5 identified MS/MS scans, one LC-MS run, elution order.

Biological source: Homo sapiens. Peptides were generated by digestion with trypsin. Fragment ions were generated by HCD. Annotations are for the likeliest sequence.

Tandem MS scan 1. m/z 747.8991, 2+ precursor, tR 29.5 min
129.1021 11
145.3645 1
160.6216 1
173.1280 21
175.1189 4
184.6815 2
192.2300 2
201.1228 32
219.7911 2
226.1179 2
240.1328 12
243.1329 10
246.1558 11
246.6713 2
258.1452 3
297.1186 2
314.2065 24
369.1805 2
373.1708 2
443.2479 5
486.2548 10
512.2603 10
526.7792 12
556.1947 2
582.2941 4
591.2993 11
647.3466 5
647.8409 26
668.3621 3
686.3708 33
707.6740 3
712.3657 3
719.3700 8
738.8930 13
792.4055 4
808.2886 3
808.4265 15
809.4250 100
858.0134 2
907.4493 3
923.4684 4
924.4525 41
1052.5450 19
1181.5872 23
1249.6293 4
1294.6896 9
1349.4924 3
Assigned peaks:
a2 173.1280
y1 175.1189
b2 201.1228
int(EK-H2O) 240.1328
int(LE) 243.1329
y2 246.1558
int(EK) 258.1452
b3 314.2065
int(EKD) 373.1708
b4 443.2479
int(LEKD) 486.2548
y4 512.2603
y9²⁺ 526.7792
y10-H2O²⁺ 582.2941
y10²⁺ 591.2993
y11²⁺ 647.8409
b6-H2O 668.3621
b6 686.3708
y6 712.3657
precursor-H2O²⁺ 738.8930
y7-NH3 792.4055
y7 809.4250
y8 924.4525
y9 1052.5450
y10 1181.5872
b11 1249.6293
Peptide: SILEKDPSIHQ(+0.98)AR [high]

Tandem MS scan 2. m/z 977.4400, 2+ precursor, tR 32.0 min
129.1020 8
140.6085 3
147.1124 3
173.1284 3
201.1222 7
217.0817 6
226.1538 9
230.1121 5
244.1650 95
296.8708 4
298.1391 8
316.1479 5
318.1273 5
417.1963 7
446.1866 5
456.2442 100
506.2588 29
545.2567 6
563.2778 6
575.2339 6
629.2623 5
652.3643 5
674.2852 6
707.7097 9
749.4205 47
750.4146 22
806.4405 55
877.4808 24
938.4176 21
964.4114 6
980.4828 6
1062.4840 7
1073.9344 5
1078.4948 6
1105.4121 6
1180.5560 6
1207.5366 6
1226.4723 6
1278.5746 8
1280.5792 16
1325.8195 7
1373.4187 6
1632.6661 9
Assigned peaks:
y1-H2O 129.1020
y1 147.1124
int(TD) 217.0817
y2-H2O 226.1538
int(TQ) 230.1121
y2 244.1650
int(TDT) 318.1273
int(TDTQ) 446.1866
y4 456.2442
int(PPVPD) 506.2588
y6 652.3643
y7 749.4205
y8 806.4405
y9 877.4808
Peptide: (+43.01)-VTDTQEAEC(+57.02)AGPPVPDPK [fairly high]

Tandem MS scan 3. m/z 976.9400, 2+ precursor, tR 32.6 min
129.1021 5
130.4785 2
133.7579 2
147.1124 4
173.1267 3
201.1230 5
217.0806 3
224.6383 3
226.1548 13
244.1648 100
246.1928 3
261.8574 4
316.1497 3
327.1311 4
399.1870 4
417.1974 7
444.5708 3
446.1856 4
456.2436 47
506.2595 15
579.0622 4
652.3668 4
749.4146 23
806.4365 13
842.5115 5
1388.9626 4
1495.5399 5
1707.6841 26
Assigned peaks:
y1-H2O 129.1021
y1 147.1124
int(TD) 217.0806
y2-H2O 226.1548
y2 244.1648
int(TDTQ) 446.1856
y4 456.2436
int(PPVPD) 506.2595
y6 652.3668
y7 749.4146
y8 806.4365
Peptide: (+42.01)-VTDTQEAEC(+57.02)AGPPVPDPK [fairly high]

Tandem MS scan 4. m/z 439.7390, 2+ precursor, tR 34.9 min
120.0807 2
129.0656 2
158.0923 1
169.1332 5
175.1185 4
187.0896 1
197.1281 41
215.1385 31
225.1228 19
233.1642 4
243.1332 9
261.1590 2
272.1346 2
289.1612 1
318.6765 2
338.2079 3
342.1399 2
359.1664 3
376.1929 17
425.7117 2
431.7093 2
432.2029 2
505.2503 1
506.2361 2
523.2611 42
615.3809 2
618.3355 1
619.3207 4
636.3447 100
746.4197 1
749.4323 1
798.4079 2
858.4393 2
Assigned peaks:
imm(F) 120.0807
y1-NH3 158.0923
y1 175.1185
a2 215.1385
b2-H2O 225.1228
int(LF-CO) 233.1642
b2 243.1332
int(LF) 261.1590
y2-NH3 272.1346
y2 289.1612
y5²⁺ 318.6765
b3-H2O 338.2079
y3-NH3 359.1664
y3 376.1929
y4-H2O 505.2503
y4-NH3 506.2361
y4 523.2611
y5-H2O 618.3355
y5-NH3 619.3207
y5 636.3447
y6 749.4323
Peptide: (+42.01)-SILFSNR [high]

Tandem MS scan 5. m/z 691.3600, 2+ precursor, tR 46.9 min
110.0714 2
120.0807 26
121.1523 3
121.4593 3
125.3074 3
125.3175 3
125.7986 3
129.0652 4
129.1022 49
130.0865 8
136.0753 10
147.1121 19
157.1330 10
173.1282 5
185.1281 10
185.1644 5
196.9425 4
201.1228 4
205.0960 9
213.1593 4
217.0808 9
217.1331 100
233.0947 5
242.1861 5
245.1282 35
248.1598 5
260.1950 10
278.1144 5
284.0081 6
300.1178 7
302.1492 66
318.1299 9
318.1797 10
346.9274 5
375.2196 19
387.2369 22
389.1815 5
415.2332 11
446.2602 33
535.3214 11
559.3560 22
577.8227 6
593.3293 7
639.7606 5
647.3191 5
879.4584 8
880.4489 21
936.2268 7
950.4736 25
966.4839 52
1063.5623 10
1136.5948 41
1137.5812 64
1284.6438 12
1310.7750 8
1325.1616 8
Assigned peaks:
imm(F) 120.0807
y1-H2O 129.1022
y1-NH3 130.0865
y1 147.1121
int(LS-CO) 173.1282
int(LS) 201.1228
int(FG) 205.0960
a2 217.1331
y2-H2O 242.1861
b2 245.1282
y2 260.1950
int(STE-H2O) 300.1178
b3 302.1492
int(STE) 318.1299
int(FGL) 318.1797
a4 387.2369
b4 415.2332
y4 535.3214
y7 879.4584
y8 966.4839
y10 1136.5948
Peptide: PFGLSTENFQIK picked at isotope +1 [fairly high]